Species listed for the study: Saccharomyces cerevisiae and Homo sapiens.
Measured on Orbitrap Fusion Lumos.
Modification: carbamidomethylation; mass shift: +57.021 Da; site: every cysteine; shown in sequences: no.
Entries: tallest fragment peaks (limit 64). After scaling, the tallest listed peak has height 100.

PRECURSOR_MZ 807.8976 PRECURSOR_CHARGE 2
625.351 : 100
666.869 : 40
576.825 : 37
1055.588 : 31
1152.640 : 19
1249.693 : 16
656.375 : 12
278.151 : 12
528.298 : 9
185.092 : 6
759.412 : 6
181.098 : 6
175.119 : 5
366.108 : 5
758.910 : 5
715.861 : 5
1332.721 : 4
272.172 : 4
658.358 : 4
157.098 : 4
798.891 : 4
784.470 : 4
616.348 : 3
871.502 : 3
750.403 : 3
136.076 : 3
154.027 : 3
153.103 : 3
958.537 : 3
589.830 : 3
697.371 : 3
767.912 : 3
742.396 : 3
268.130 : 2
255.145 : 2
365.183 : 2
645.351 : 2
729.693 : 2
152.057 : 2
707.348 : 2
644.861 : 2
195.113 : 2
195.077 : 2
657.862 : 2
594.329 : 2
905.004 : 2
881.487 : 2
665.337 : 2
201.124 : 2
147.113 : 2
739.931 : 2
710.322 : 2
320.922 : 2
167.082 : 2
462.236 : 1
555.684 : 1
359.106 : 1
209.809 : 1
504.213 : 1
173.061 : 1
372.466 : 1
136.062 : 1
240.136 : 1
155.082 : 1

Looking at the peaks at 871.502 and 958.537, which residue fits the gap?
With a residue mass of 87.032, serine (S) matches the gap of 87.035.

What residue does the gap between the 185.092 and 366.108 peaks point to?
Gap: 181.016 | Match: threonine (T) with phosphorylation | Residue mass: 181.014

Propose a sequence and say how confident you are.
{"SPT[+79.9663]PPPSSKPSSIPR": "almost certain, 99%"}

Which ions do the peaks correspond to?
175.12 is y_1, 272.17 is y_2, 656.38 is y_6, 784.47 is y_7, 871.50 is y_8, 958.54 is y_9, 1055.59 is y_10, 528.30 is y_10^2, 1152.64 is y_11, 576.83 is y_11^2, 1249.69 is y_12, 625.35 is y_12^2, 715.86 is y_13^2, 185.09 is b_2, 366.11 is b_3, 255.15 is y_2-NH3, 616.35 is y_12-H2O^2, 1332.72 is y_13-H3PO4, 666.87 is y_13-H3PO4^2, 707.35 is y_13-NH3^2, 167.08 is b_2-H2O, 268.13 is b_3-H3PO4, 365.18 is b_4-H3PO4, 462.24 is b_5-H3PO4, 157.10 is a_2, 758.91 is prec-H3PO4^2, 798.89 is prec-H2O^2, 195.11 is int PP, 201.12 is int SI, 594.33 is int PPPSSK, 759.41 is prec-H3PO4^2+i

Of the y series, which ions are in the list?
y1, y2, y6, y7, y8, y9, y10, y11, y12 and y13.